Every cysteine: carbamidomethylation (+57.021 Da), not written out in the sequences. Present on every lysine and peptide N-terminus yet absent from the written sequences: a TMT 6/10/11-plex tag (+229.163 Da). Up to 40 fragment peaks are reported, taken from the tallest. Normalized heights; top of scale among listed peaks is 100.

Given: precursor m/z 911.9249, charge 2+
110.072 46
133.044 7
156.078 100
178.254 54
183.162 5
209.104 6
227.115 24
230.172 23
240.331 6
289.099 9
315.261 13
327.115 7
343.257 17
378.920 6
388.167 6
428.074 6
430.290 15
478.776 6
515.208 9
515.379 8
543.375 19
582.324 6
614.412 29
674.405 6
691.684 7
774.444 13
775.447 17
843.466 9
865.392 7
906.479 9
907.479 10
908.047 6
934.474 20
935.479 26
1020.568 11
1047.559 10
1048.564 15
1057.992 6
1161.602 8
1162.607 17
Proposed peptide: ISLACCLNM(ox)CGAAH
Assignment confidence: 99%
Molecular formula: C70[13C]4H124N21[15N]O23S4
Monoisotopic mass: 1821.8197 Da
Matched intensity: 64%
Backbone bonds with an ion: 11 of 13
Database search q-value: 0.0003
Protein's organism: Desulfitobacterium hafniense
Neutral mass: 1821.835 Da
Order not fixed by the main ion series: C10-A12
Labelled peaks: 156.078: y1, 110.072: immonium H, 614.412: b4, 227.115: y2, 230.172: tag ion, 934.474: b6, 543.375: b3, 343.257: b1, 430.290: b2, 315.261: a1, 774.444: b5, 1047.559: b7, 907.479: a6 isotope, 906.479: a6, 289.099: internal-CGA, 515.208: y5, 515.379: a3, 1161.602: b8, 133.044: immonium C(cam), 209.104: y2-H2O, 388.167: internal-CLN

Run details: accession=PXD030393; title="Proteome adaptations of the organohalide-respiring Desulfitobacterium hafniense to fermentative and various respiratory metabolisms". Sample: Desulfitobacterium hafniense DCB-2. Sample conditions: strain: DCB-2; material: cells; extract: OFF-Gel peptide fraction; fraction: 10. Proteins were cut into peptides with trypsin. Setup: Orbitrap Fusion Lumos, HCD.